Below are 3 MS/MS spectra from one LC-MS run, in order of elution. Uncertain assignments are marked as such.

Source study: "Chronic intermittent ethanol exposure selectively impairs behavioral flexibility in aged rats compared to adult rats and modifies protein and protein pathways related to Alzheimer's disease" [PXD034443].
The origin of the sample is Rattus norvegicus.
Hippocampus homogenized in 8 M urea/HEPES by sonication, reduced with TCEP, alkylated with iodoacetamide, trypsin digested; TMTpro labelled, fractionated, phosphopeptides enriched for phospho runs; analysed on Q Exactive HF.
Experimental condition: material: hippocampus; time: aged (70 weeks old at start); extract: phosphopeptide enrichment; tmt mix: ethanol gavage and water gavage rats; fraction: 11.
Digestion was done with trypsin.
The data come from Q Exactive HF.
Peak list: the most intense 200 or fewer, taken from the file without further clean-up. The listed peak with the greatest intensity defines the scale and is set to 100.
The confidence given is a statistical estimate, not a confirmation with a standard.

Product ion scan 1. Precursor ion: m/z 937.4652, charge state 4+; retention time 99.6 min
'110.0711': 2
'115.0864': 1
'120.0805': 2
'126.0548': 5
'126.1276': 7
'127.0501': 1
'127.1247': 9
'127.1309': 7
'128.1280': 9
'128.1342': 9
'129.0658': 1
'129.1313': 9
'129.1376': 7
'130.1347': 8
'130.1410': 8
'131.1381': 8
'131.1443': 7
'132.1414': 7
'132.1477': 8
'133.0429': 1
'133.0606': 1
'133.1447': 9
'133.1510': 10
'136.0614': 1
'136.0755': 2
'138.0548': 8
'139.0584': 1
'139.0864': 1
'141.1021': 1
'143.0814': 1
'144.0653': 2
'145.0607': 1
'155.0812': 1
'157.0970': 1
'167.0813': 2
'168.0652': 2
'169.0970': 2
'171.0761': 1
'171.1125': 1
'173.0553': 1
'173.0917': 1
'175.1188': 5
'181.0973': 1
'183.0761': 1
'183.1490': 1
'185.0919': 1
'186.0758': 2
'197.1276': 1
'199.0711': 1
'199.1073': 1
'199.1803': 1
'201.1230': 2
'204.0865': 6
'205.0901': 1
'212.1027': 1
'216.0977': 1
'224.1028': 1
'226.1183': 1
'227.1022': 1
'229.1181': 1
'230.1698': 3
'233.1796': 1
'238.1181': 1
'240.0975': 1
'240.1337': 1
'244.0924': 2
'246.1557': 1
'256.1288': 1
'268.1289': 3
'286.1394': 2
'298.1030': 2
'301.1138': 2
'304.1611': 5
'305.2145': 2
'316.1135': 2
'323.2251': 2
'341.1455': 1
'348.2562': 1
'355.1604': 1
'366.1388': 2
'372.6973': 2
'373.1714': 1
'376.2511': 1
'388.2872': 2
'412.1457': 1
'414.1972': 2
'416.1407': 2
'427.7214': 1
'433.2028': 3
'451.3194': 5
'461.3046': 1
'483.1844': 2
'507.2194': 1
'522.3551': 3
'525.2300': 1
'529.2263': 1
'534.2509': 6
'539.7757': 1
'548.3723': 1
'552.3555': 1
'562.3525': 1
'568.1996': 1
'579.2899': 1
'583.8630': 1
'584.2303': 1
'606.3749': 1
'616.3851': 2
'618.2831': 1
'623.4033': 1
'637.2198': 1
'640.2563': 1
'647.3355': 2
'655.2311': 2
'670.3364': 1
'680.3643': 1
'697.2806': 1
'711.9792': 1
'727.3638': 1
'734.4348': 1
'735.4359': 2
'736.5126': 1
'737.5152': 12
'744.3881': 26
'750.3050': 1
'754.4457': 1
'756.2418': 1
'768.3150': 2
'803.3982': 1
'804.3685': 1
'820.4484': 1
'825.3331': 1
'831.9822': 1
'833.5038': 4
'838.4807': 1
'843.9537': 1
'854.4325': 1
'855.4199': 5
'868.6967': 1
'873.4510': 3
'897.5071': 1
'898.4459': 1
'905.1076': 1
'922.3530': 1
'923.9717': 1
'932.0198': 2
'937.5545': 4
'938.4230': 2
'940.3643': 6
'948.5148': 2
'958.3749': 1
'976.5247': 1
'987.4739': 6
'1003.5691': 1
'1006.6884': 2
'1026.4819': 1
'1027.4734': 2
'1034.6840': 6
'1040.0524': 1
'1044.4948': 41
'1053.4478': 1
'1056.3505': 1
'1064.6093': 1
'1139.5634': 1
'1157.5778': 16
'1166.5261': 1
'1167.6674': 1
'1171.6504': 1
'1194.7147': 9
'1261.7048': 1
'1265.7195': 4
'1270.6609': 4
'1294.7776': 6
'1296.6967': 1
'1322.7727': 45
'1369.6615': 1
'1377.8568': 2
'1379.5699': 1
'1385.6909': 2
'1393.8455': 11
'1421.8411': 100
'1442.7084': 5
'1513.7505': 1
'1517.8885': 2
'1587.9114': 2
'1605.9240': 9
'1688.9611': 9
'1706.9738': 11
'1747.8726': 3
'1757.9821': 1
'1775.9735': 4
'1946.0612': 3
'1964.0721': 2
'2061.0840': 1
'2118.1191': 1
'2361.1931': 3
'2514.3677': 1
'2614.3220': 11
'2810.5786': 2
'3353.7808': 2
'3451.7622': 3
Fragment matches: 126.1276 = reporter ion, 127.1247 = reporter ion, 127.1309 = reporter ion, 128.1280 = reporter ion, 128.1342 = reporter ion, 129.0658 = internal-GA, 129.1313 = reporter ion, 129.1376 = reporter ion, 130.1347 = reporter ion, 130.1410 = reporter ion, 131.1381 = reporter ion, 131.1443 = reporter ion, 132.1414 = reporter ion, 132.1477 = reporter ion, 133.0429 = Imm-C(cam), 133.1447 = reporter ion, 133.1510 = reporter ion, 145.0607 = internal-DG-CO, 157.0970 = internal-PS-CO, 167.0813 = internal-PS-H2O, 171.1125 = internal-LG, 173.0553 = internal-DG, 175.1188 = y1, 185.0919 = internal-PS, 197.1276 = internal-VP, 201.1230 = internal-SL, 216.0977 = internal-DQ-CO, 226.1183 = internal-QP, 229.1181 = internal-DL, 244.0924 = internal-DQ, 268.1289 = internal-PST-H2O, 286.1394 = internal-PST, 301.1138 = internal-GDQ, 304.1611 = y2, 305.2145 = intact tag, 341.1455 = internal-DQP, 372.6973 = y6^2, 414.1972 = internal-LGDQ, 427.7214 = y7-H2O^2, 433.2028 = y3, 461.3046 = b3^2, 534.2509 = y4, 579.2899 = y10^2, 647.3355 = y5, 727.3638 = y6-NH3, 737.5152 = b1, 744.3881 = y6, 854.4325 = y7-H2O, 855.4199 = y7-NH3, 932.0198 = b12-H3PO4^2, 987.4739 = y8, 1006.6884 = a4, 1026.4819 = y9-H2O, 1027.4734 = y9-NH3, 1034.6840 = b4, 1040.0524 = b14-H3PO4^2, 1044.4948 = y9, 1139.5634 = y10-H2O, 1157.5778 = y10, 1194.7147 = b5, 1270.6609 = y11, 1294.7776 = a6, 1322.7727 = b6, 1385.6909 = y12, 1393.8455 = a7, 1421.8411 = b7, 1442.7084 = y13, 1513.7505 = y14, 1587.9114 = b9-H2O, 1605.9240 = b9, 1688.9611 = b10-H2O, 1706.9738 = b10, 1964.0721 = b13-H3PO4
Interpretation: (tmtpro)-K(tmtpro)PSLC(cam)QVPSTS(ph)STDGAGDLLGDQPLTEER (45%) or (tmtpro)-K(tmtpro)PSLC(cam)QVPSTSS(ph)TDGAGDLLGDQPLTEER (45%) or (tmtpro)-K(tmtpro)PSLC(cam)QVPSTSST(ph)DGAGDLLGDQPLTEER (5%)

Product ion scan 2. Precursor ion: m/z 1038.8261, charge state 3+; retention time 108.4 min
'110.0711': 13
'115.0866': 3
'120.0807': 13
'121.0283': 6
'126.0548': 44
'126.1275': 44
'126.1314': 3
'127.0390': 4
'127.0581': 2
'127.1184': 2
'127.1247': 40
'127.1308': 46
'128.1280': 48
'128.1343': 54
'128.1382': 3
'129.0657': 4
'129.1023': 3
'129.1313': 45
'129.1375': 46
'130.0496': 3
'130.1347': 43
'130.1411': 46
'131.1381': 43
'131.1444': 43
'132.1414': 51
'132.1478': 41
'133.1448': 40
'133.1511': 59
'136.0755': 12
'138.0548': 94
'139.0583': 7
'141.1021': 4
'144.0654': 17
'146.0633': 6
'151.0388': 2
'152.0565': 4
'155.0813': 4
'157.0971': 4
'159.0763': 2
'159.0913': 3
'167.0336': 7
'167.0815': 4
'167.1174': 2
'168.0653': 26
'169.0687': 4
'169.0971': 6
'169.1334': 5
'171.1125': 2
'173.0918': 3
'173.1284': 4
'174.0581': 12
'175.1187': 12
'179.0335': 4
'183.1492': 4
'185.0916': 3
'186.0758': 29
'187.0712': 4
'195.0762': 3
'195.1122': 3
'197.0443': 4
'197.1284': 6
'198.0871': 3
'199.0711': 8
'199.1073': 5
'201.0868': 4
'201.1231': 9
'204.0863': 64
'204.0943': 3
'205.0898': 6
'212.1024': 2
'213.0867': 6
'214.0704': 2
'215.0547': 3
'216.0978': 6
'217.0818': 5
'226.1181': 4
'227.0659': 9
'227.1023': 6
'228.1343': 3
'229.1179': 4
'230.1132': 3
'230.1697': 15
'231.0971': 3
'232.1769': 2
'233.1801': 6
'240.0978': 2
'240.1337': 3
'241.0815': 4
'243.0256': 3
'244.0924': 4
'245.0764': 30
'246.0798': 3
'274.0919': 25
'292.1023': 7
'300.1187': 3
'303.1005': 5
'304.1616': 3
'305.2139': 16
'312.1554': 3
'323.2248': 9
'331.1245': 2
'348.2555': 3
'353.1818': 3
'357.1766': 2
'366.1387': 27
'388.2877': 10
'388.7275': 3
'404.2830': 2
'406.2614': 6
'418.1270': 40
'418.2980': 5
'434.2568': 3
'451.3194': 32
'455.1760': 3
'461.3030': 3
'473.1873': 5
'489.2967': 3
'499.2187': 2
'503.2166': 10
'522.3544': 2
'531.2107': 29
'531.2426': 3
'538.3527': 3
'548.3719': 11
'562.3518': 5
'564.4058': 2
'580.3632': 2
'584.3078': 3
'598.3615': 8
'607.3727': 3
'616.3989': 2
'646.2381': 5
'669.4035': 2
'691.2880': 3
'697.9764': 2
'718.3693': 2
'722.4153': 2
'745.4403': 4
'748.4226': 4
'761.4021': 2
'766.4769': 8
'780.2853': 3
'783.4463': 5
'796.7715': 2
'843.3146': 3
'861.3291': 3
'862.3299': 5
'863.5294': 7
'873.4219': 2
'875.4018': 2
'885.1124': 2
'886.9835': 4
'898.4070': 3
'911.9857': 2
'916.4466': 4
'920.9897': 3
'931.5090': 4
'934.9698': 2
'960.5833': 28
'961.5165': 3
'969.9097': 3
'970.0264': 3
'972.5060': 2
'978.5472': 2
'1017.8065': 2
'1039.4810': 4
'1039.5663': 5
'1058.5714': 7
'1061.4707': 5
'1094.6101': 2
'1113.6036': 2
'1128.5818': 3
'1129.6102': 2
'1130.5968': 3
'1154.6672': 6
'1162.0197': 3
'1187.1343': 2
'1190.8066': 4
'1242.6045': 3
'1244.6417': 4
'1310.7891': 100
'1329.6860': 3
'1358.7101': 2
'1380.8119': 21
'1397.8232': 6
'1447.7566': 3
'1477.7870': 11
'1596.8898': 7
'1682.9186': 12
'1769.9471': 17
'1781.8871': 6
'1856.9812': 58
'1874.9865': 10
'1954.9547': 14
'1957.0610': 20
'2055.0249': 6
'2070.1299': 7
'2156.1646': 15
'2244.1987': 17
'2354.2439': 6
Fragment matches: 120.0807 = Imm-F, 126.1275 = reporter ion, 126.1314 = reporter ion, 127.1184 = reporter ion, 127.1247 = reporter ion, 127.1308 = reporter ion, 128.1280 = reporter ion, 128.1343 = reporter ion, 128.1382 = reporter ion, 129.1313 = reporter ion, 129.1375 = reporter ion, 130.1347 = reporter ion, 130.1411 = reporter ion, 131.1381 = reporter ion, 131.1444 = reporter ion, 132.1414 = reporter ion, 132.1478 = reporter ion, 133.1448 = reporter ion, 133.1511 = reporter ion, 146.0633 = a1, 174.0581 = b1, 300.1187 = internal-DSP, 303.1005 = b2, 305.2139 = intact tag, 331.1245 = internal-DQS, 357.1766 = internal-IDQ, 418.1270 = b3, 451.3194 = y1, 473.1873 = internal-EDID, 503.2166 = a4, 531.2107 = b4, 607.3727 = y8^2, 646.2381 = b5, 766.4769 = y4, 843.3146 = b7-H2O, 861.3291 = b7, 863.5294 = y5, 960.5833 = y6, 1310.7891 = y9, 1397.8232 = y10, 1682.9186 = y13-H3PO4, 1769.9471 = y14-H3PO4, 1856.9812 = y15-H3PO4, 1954.9547 = y15, 2156.1646 = y18-H3PO4
Interpretation: (ac)-MEDIDQSSLVSSS(ph)TDSPPRPPPAFK(tmtpro) (30%) or (ac)-MEDIDQSSLVSSSTDS(ph)PPRPPPAFK(tmtpro) (30%) or (ac)-MEDIDQSSLVSSST(ph)DSPPRPPPAFK(tmtpro) (15%) or (ac)-MEDIDQSS(ph)LVSSSTDSPPRPPPAFK(tmtpro) (10%) or none of these (15%)

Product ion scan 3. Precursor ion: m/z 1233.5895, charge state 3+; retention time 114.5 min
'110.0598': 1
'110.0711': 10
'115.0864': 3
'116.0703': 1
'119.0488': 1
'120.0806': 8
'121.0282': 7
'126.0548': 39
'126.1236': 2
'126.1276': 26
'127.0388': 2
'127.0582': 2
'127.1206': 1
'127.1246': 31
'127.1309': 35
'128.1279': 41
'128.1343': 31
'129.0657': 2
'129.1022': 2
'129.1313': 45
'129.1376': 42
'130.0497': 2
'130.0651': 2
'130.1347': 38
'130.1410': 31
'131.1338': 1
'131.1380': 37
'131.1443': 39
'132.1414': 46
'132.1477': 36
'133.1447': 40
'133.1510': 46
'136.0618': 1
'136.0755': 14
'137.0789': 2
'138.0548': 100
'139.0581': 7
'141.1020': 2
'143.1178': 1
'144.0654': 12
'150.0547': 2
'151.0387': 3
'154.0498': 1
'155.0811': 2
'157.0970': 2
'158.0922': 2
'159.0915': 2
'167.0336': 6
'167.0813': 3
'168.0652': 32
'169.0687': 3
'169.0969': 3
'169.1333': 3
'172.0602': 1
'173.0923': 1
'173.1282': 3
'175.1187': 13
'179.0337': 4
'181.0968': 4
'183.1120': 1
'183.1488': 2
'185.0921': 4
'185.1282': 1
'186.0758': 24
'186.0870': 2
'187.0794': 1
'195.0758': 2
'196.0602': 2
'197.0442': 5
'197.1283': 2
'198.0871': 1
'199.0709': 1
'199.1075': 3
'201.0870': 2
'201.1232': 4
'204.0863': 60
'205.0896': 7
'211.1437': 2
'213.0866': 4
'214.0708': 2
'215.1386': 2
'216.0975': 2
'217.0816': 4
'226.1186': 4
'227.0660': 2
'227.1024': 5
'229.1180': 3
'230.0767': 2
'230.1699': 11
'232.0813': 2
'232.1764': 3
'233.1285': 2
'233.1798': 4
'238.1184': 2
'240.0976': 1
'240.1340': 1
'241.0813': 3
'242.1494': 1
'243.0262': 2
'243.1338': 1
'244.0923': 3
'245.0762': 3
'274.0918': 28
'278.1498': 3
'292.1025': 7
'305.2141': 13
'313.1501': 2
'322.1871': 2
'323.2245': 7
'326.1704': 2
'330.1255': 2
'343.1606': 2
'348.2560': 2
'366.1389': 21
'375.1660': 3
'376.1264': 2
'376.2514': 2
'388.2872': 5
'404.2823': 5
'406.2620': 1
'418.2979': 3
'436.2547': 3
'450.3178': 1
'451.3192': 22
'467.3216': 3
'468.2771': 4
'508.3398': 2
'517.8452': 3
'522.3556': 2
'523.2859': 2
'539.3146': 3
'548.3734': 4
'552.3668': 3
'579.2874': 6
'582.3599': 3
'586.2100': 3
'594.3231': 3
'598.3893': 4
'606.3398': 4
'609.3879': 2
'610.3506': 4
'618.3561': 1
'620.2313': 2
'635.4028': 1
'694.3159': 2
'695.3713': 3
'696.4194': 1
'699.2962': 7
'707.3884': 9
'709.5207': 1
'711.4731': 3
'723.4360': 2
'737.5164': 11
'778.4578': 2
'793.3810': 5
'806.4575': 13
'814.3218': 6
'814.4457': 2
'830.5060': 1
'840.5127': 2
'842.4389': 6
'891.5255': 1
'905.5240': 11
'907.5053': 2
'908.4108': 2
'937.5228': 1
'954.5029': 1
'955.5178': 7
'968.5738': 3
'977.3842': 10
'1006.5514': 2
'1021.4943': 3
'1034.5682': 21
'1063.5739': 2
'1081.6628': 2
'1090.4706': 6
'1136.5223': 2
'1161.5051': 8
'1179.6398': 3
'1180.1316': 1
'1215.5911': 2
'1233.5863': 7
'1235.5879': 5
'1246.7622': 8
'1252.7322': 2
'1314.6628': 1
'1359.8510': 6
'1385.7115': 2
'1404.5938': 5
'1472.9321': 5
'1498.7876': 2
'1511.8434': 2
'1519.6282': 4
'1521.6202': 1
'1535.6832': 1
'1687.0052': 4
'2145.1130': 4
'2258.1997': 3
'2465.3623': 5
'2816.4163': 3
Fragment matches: 120.0806 = Imm-F, 126.1236 = reporter ion, 126.1276 = reporter ion, 127.1206 = reporter ion, 127.1246 = reporter ion, 127.1309 = reporter ion, 128.1279 = reporter ion, 128.1343 = reporter ion, 129.1313 = reporter ion, 129.1376 = reporter ion, 130.1347 = reporter ion, 130.1410 = reporter ion, 131.1338 = reporter ion, 131.1380 = reporter ion, 131.1443 = reporter ion, 132.1414 = reporter ion, 132.1477 = reporter ion, 133.1447 = reporter ion, 133.1510 = reporter ion, 158.0922 = y1-NH3, 175.1187 = y1, 181.0968 = y3^2, 305.2141 = intact tag, 467.3216 = b3^2, 517.8452 = b4^2, 579.2874 = y5, 694.3159 = y6, 709.5207 = a1, 737.5164 = b1, 793.3810 = y7, 908.4108 = y8, 1021.4943 = y9, 1136.5223 = y10, 1233.5863 = precursor^3, 1235.5879 = y11, 1246.7622 = b6, 1359.8510 = b7, 1472.9321 = b8, 1535.6832 = y14, 1687.0052 = b10-H3PO4
Interpretation: (tmtpro)-K(tmtpro)PVTPDLLMT(ph)PS(ph)DQGDVDLDVDFAADR (90%)
Mods: a TMTpro tag on the N-terminus, a TMTpro tag on K1, phosphorylation on T10 and phosphorylation on S12; Cleavages seen: 16 of 26; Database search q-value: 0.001